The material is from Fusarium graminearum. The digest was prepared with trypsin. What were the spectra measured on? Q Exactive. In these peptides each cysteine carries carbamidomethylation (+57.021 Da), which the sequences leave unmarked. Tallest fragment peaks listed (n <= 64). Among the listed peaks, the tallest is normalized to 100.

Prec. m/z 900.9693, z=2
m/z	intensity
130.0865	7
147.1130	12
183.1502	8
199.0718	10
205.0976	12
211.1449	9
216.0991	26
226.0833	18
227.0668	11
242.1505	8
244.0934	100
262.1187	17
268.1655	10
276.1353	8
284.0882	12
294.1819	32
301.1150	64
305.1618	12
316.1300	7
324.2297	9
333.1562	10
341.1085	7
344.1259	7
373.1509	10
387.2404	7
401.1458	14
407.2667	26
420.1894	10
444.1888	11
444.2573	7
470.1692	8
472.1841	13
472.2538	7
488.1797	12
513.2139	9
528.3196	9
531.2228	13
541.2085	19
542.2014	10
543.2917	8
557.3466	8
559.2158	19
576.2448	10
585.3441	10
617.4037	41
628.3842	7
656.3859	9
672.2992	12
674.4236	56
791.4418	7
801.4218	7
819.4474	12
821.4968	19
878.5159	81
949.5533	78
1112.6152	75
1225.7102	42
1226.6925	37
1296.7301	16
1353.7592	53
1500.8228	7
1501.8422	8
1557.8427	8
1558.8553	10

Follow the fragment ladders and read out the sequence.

The precursor sits at m/z 900.9693 with charge 2+, so the neutral mass is 1799.924 Da.

y ladder as read from the C-terminus, with water plus a proton (19.018) as the base:
y1 147.1130: +128.0952 = K
y2 294.1819: +147.0689 = F
y3 407.2667: +113.0848 = L/I
y5 617.4037: +210.1370 = tentatively L/I + P, order unknown
y6 674.4236: +57.0199 = G
y7 821.4968: +147.0732 = F
y8 878.5159: +57.0191 = G
y9 949.5533: +71.0374 = A
y10 1112.6152: +163.0619 = Y
y11 1225.7102: +113.0950 = L/I
y12 1296.7301: +71.0199 = A
y13 1353.7592: +57.0291 = G
y14 1500.8228: +147.0636 = F
y15 1557.8427: +57.0199 = G
How far from the last y ion to MH+? 243.09 = tentatively D + Q, or E + N, or G + W, order unknown

From a start of one proton (1.007), the b ions read from the N-terminal end:
b2 244.0934: +243.0861 = tentatively D + Q, or E + N, or G + W, order unknown
b3 301.1150: +57.0216 = G
b(n) 576.2448: +275.1298 = tentatively F + Q, or K + M(+15.99), order unknown

So far the sequence reads {243.0861}GFGALYAGFG{210.1370}LFK, with masses in place of the unread parts. L = Leu or Ile.

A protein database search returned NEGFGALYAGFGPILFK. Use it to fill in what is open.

The gap of 243.0861 is NE, calculated 243.086.
The gap of 210.1370 is PI, calculated 210.137.
Peptide mass: 1799.925 Da (calculated).

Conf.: 0.99
Annotation: 130.0865 (y1-17); 147.1130 (y1); 183.1502 (int. PI-28); 205.0976 (int. GF); 211.1449 (int. PI); 216.0991 (a2); 226.0833 (b2-18); 227.0668 (b2-17); 242.1505 (int. GAL); 244.0934 (b2); 262.1187 (int. GFG); 268.1655 (int. GPI); 276.1353 (int. FGA); 284.0882 (b3-17); 294.1819 (y2); 301.1150 (b3); 324.2297 (int. PIL); 333.1562 (int. GFGA); 407.2667 (y3); 488.1797 (b5-17); 559.2158 (b6-17); 576.2448 (b6); 617.4037 (y5); 672.2992 (b7-17); 674.4236 (y6); 821.4968 (y7); 878.5159 (y8); 949.5533 (y9); 1112.6152 (y10); 1225.7102 (y11); 1296.7301 (y12); 1353.7592 (y13); 1500.8228 (y14); 1557.8427 (y15); 1558.8553 (y15 13C)